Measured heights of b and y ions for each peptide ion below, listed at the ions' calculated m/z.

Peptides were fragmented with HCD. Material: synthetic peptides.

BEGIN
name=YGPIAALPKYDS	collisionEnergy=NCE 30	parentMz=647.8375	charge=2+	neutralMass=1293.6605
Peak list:
106.05,0.030 y1
221.08,0.020 y2
221.09,0.040 b2
318.14,0.140 b3
384.14,0.010 y3
431.23,0.070 b4
502.27,0.080 b5
512.24,0.050 y4
537.80,0.280 b10++
566.31,0.010 y11++
573.30,0.080 b6
595.32,0.010 b11++
609.29,1.000 y5
686.39,0.030 b7
722.37,0.200 y6
793.41,0.280 y7
864.45,0.480 y8
977.53,0.080 y9
1074.58,0.040 y10
1131.60,0.050 y11
1189.63,0.020 b11
END

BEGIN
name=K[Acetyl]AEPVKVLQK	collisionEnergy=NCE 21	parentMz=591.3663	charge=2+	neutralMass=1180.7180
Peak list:
147.11,0.560 y1
242.15,0.640 b2
275.17,0.210 y2
371.19,0.950 b3
388.26,0.170 y3
470.79,0.180 y8++
487.32,0.120 y4
506.31,0.030 y9++
518.31,0.220 b9++
567.31,0.150 b5
615.42,0.120 y5
794.48,0.220 b7
811.54,1.000 y7
907.56,0.270 b8
940.58,0.430 y8
1011.62,0.110 y9
1035.62,0.310 b9
END

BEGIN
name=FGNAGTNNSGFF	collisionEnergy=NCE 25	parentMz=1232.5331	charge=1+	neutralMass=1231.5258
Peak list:
313.15,0.092 y2
319.14,0.158 b3
390.18,0.237 b4
447.20,0.105 b5
457.21,0.079 y4
548.25,0.316 b6
571.25,0.184 y5
662.29,0.579 b7
685.29,0.697 y6
776.33,0.803 b8
786.34,0.434 y7
843.36,0.895 y8
863.36,0.947 b9
914.40,0.790 y9
920.39,0.408 b10
1028.44,0.513 y10
1067.45,1.000 b11
1085.46,0.237 y11
END